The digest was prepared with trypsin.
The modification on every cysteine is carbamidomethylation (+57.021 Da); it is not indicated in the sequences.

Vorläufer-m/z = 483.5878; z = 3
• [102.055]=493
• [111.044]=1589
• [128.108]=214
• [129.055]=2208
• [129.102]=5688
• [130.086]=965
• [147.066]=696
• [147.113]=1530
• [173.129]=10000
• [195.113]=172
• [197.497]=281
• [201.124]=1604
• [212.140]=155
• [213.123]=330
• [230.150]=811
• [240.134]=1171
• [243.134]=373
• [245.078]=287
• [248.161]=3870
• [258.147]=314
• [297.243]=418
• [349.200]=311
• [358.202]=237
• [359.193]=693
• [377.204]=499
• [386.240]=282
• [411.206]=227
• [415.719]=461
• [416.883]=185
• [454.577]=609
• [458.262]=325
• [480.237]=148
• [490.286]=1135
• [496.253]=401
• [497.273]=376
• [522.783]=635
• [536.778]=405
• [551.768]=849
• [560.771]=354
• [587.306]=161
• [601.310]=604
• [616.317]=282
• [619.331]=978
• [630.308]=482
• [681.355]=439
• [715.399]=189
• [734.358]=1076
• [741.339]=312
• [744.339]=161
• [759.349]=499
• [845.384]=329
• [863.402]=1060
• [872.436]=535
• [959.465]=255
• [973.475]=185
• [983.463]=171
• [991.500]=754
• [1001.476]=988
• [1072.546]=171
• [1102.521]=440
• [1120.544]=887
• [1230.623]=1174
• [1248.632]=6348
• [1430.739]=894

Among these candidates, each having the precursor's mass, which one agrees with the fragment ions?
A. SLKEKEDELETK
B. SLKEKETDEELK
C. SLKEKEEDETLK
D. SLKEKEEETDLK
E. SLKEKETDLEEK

Option A: SLKEKEDELETK.

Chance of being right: 0.99
Matched peaks:
ion	m/z
a2	173.129
y10	1248.632
y1-H2O	129.102
y2	248.161
b2	201.124
y1	147.113
y10-H2O	1230.623
int. KE-H2O	240.134
y4	490.286
y6	734.358
y7	863.402
y5	619.331
y1-NH3	130.086
y9	1120.544
y9-H2O++	551.768
y2-H2O	230.150
y8	991.500
y3-H2O	359.193
y11+++	454.577
b10++	601.310
y3	377.204
imm E	102.055
b7++	415.719
y9-H2O	1102.521
y11++	681.355
b9++	536.778
y8++	496.253
int. EL	243.134
y9++	560.771
y7-H2O	845.384
b4	458.262
int. KE	258.147
b6-H2O++	349.200
int. ED	245.078
int. KEK	386.240
y10-NH3++	616.317
b8	959.465
b6++	358.202
b6	715.399
y10+++	416.883
y8-H2O	973.475
b9	1072.546
b8++	480.237